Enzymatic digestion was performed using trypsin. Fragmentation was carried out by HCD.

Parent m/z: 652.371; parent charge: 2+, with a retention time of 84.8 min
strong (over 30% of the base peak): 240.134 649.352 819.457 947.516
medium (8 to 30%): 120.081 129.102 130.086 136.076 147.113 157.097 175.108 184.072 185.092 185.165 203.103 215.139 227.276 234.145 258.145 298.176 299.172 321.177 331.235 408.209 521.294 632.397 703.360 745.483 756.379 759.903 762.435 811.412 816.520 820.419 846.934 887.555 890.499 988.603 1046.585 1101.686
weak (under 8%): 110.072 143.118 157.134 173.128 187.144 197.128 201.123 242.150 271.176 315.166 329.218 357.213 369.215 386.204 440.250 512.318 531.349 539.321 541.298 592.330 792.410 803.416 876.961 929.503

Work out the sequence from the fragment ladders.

Given a precursor m/z of 652.371 and a charge of 2+, the neutral mass equals 1302.727 Da.

From a start of water plus a proton (19.018), the y ions read from the C-terminal end:
y1 147.113: +128.095 = K
y2 234.145: +87.032 = S
y3 321.177: +87.032 = S
y4 408.209: +87.032 = S
y5 521.294: +113.085 = L/I
y6 592.330: +71.036 = A
y7 649.352: +57.022 = G
y8 762.435: +113.083 = L/I
y9 819.457: +57.022 = G
y10 890.499: +71.042 = A
y11 947.516: +57.017 = G
y12 1046.585: +99.069 = V
Interval from the last y ion to the full peptide (MH+): 257.15 = a gap that may be E + K, or R + T (this step gives no order)

b ladder, starting at 1.007 for a proton, read from the N-terminus:
b ion 258.145: +257.138 = a gap that may be E + K, or R + T (this step gives no order)
b ion 357.213: +99.068 = V

These steps get as far as [257.138 Da]VGAGLGALSSSK, leaving the gaps open. I and L are not distinguished.

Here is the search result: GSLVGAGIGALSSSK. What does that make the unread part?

257.138 = GSL (calculated 257.138)
Peptide mass: 1302.714 Da (calculated).

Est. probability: 0.90
Peaks accounted for: 947.516: y11, 240.134: b3-H2O, 649.352: y7, 819.457: y9, 408.209: y4, 130.086: y1-NH3, 258.145: b3, 1046.585: y12, 890.499: y10, 147.113: y1, 129.102: y1-H2O, 521.294: y5, 321.177: y3, 234.145: y2, 157.097: int(VG), 762.435: y8, 299.172: int(GAGI), 357.213: b4, 329.218: a4, 592.330: y6, 929.503: y11-H2O, 173.128: int(SL-CO), 242.150: int(AGI), 201.123: int(SL)